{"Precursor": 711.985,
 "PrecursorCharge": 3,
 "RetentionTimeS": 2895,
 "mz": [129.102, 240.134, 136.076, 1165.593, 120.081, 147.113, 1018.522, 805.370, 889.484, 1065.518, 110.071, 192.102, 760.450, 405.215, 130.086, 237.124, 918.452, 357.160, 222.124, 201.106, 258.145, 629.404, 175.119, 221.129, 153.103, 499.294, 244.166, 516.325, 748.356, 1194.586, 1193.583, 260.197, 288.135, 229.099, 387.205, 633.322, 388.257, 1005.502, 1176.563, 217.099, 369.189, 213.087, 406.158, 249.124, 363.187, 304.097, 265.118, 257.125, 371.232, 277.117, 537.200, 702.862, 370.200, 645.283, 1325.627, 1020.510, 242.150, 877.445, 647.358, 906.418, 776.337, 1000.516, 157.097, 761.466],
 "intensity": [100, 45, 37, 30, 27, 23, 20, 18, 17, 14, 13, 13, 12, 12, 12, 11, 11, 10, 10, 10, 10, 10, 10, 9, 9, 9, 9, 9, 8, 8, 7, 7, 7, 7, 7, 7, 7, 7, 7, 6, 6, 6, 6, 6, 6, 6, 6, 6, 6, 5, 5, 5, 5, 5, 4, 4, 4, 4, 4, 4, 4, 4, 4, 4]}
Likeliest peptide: YTMGDAPDYDKSQWLSEK [probable, 90%]
PTMs: none; Calculated mass: 2132.9361 Da; Protein match: Glutathione S-transferase (GSTM3, A0A5F9D4U8); Protein positions: 78-95; Observed mass: 2132.933 Da
Peak annotations: 147.113 [y1]; 363.187 [y3]; 877.445 [y7]; 748.356 [y12(2+)]; 265.118 [b2]; 129.102 [y1-H2O]; 130.086 [y1-NH3]; 258.145 [y2-H2O]; 237.124 [a2]; 136.076 [imm. Y]
Apparently also in the isolation window: EKFEEMIQQIK/2 at m/z 711.87, with 260.197 [y2]; 388.257 [y3]; 405.215 [b3]; 889.484 [y7]; 1018.522 [y8]; 1165.593 [y9]

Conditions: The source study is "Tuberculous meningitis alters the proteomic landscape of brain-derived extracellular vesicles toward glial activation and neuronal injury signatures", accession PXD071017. The sample originates from Oryctolagus cuniculus. Conditions of this sample: material: brain-derived extracellular vesicles. Digestion enzyme: trypsin. Instrument of acquisition: Orbitrap Exploris 240.